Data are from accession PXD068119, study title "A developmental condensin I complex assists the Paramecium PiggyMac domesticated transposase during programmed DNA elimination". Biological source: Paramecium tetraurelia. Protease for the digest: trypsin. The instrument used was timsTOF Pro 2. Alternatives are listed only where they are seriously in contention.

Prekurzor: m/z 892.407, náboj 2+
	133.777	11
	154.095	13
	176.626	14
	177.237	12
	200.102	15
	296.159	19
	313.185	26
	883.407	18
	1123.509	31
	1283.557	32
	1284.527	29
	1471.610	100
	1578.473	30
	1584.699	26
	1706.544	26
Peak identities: 1123.509 y10 | 1471.610 y13 | 1584.699 y14 | 200.102 b2 | 313.185 b3 | 296.159 b3-NH3
Possible peptides: {"QAISTC[Carbamidomethyl]TTNGTNC[Carbamidomethyl]VTR": "90%"}
PTMs: carbamidomethylation on C6 and carbamidomethylation on C13; Calculated mass: 1782.7989 Da; Intensity explained: 54%; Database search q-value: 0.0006